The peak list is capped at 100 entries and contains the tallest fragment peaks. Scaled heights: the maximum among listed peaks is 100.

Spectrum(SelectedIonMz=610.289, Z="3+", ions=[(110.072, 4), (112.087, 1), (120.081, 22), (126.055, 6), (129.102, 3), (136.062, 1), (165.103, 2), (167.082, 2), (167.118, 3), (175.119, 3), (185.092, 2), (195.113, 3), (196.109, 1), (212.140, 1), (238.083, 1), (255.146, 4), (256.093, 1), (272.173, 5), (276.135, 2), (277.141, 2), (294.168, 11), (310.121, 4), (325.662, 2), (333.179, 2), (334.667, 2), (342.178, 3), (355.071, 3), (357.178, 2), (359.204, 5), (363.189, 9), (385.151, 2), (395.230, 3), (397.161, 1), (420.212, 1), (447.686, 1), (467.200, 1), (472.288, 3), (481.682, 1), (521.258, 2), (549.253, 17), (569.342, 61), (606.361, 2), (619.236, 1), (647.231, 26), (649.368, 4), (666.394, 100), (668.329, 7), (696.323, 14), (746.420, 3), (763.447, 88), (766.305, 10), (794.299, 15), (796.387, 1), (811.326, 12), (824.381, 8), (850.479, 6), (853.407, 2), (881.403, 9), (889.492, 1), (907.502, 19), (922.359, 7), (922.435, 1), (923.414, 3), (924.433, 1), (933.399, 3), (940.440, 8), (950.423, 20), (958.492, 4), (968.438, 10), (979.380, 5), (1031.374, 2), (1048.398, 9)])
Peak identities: 110.072 = imm H, 112.087 = imm R-NH3, 120.081 = imm F, 167.082 = SP-H2O internal, 167.118 = PP-CO internal, 175.119 = y_1, 185.092 = SP internal, 195.113 = PP internal, 255.146 = y_2-NH3, 272.173 = y_2, 276.135 = FQ internal, 277.141 = b_2-NH3, 294.168 = b_2, 342.178 = y_3-NH3, 359.204 = y_3, 363.189 = b_3-H3PO4, 395.230 = PPLS internal, 420.212 = b_4-H3PO4, 472.288 = y_4, 481.682 = b_8-NH3++, 549.253 = b_5-H3PO4, 569.342 = y_5, 619.236 = a_5, 647.231 = b_5, 649.368 = y_6-NH3, 666.394 = y_6, 696.323 = b_6-H3PO4, 746.420 = y_7-NH3, 763.447 = y_7, 766.305 = a_6, 794.299 = b_6, 824.381 = b_7-H3PO4, 850.479 = y_8, 881.403 = b_8-H3PO4, 889.492 = y_9-H2O, 907.502 = y_9, 922.359 = b_7, 968.438 = b_9-H3PO4, 979.380 = b_8, 1048.398 = b_9-H2O
Likeliest peptide: RHS[Phospho]GEFQGSPPPLSPR (0.99)
PTMs: phosphorylation on S3
Formula: C76H118N25O26P
Theoretical neutral mass: 1827.8417 Da
Matched intensity: 83%
Bonds covered: 12 of 15
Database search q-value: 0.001
Protein: mitogen-activated protein kinase kinase kinase (A0A913WQJ9)

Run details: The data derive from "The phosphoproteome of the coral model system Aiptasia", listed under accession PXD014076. The sample was prepared from Exaiptasia diaphana. Recorded for this sample: material: whole anemones; extract: TiO2 phosphopeptide enrichment after high pH fractionation. Digestion: trypsin. These are deconvoluted peaks, so an ion of higher charge, the precursor included, can appear at its 1+ m/z.